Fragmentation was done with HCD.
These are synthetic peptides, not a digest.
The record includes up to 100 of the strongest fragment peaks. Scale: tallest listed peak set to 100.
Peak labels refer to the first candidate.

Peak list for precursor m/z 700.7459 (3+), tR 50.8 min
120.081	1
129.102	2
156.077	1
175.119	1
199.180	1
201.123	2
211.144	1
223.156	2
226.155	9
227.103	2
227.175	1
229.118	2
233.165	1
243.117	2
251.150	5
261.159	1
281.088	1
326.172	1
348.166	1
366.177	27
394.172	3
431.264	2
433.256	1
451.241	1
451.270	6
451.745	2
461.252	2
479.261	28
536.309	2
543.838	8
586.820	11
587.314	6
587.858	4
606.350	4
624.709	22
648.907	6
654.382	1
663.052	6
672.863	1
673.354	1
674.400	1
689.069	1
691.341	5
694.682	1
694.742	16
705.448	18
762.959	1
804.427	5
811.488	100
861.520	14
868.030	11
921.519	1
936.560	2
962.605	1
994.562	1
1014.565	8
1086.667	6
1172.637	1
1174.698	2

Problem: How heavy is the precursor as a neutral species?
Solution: 2099.216 Da. Working: subtract the proton mass 1.00728 from the m/z, then multiply by 3.

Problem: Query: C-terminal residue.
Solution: Arginine (R)

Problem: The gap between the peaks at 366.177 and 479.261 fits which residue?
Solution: The interval measures 113.084 and matches leucine or isoleucine (L/I), residue mass 113.084.

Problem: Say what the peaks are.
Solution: {"y1": 175.119, "y3": 451.270, "y7": 861.520, "y7++": 431.264, "y9": 1086.667, "y9++": 543.838, "y11++": 648.907, "y12++": 705.448, "y13++": 762.959, "y14++": 811.488, "y15++": 868.030, "y16++": 936.560, "y16+++": 624.709, "y17+++": 663.052, "b2": 229.118, "b3": 366.177, "b4": 479.261, "b6": 691.341, "b7": 804.427, "b8++": 451.241, "b9": 1014.565, "y3-H2O": 433.256, "b3-H2O": 348.166, "b4-H2O": 461.252, "a2": 201.123, "parent-H2O+++": 694.742, "int. LI-CO": 199.180, "int. IP": 211.144, "int. HI-CO": 223.156, "int. PK": 226.155, "int. LI": 227.175, "int. HI": 251.150, "int. IPD": 326.172, "int. PDLPL": 536.309}

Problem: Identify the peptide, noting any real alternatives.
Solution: IDHIPDLPLPKPLISYIR
Match confidence: 99%